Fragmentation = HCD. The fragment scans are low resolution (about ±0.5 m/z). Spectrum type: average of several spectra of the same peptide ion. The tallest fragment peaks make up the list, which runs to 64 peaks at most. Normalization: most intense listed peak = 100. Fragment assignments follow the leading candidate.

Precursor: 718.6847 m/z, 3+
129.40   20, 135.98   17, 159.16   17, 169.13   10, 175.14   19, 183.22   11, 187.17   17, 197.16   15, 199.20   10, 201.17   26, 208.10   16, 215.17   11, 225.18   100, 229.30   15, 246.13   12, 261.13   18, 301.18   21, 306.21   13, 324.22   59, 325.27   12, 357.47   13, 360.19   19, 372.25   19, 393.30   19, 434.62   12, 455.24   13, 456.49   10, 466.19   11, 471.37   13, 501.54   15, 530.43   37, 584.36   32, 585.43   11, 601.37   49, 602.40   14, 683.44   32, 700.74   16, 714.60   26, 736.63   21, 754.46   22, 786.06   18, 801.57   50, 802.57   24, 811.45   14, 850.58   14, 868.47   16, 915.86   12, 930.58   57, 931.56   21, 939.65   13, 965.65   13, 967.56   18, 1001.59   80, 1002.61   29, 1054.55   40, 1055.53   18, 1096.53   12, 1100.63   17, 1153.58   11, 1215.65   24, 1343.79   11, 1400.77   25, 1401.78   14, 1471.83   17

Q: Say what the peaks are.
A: 175.14: y1 +R; 246.13: y2 +A; 393.30: y3 +F; 530.43: y4 +H; 601.37: y5 +A; 714.60: y6 +I; 801.57: y7 +S; 930.58: y8 +E; 1001.59: y9 +A; 501.54: y9(2+); 1100.63: y10 +V; 1215.65: y11 +D; 1343.79: y13 +GA; 1400.77: y14 +G; 1471.83: y15 +A; 736.63: y15(2+); 786.06: y16(2+) +V; 850.58: y17(2+) +E; 965.65: y19(2+) +VM; 225.18: b2 +SH; 324.22: b3 +V; 455.24: b4 +M; 584.36: b5 +E; 683.44: b6 +V; 754.46: b7 +A; 811.45: b8 +G; 868.47: b9 +G; 939.65: b10 +A; 1054.55: b11 +D; 1153.58: b12 +V; 306.21: b3-H2O; 197.16: a2 or y3(2+); 585.43: b5 13C; 602.40: y5 13C; 802.57: y7 13C; 931.56: y8 13C; 1002.61: y9 13C; 1055.53: b11 13C; 1401.78: y14 13C

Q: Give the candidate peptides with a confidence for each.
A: SHVMEVAGGADVAESIAHFAR [near certain, 99%]

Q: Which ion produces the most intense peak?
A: m/z 225.18 is identified as b2, representing the first 2 residues (SH), charge 1+.

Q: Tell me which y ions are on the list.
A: y1, y2, y3, y4, y5, y6, y7, y8, y9, y10, y11, y13, y14, y15, y16, y17 and y19.

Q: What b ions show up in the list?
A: b2, b3, b4, b5, b6, b7, b8, b9, b10, b11 and b12.